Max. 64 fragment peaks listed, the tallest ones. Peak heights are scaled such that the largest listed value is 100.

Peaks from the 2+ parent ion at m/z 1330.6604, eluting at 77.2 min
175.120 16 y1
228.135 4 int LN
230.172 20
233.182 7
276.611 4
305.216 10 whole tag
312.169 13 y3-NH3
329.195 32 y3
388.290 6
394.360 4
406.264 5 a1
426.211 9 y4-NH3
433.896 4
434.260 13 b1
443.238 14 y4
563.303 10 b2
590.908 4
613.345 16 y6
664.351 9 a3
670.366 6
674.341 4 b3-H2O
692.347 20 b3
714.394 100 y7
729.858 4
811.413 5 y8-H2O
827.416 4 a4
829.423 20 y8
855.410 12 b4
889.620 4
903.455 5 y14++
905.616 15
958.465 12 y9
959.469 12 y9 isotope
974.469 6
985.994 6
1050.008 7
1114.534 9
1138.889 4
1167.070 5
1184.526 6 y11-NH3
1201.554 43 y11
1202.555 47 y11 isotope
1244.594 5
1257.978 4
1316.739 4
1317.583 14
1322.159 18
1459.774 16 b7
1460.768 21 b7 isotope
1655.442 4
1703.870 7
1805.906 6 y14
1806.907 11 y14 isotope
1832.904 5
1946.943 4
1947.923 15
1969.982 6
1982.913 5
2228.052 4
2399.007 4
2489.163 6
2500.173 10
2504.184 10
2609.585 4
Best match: (+304.21)-EEEYGK(+304.21)DNEEDTGLNPGR
Match confidence: 0.99
Calculated monoisotopic mass: 2659.2859 Da | Share of listed intensity explained: 67% | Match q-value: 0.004 | Protein match: Receptor-type tyrosine-protein phosphatase zeta (Ptprz1, B9EKR1) | Protein's organism: Mus musculus | Order taken from the database: G5-D7, N8-E9, G13-L14, P16-G17

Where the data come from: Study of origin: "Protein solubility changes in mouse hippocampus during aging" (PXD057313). Taxonomy: Mus musculus. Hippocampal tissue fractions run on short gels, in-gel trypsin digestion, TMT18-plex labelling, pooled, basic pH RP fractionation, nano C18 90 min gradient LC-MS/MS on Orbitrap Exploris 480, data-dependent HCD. Proteins were cut into peptides with trypsin. Instrument: Orbitrap Exploris 480; fragmentation: HCD.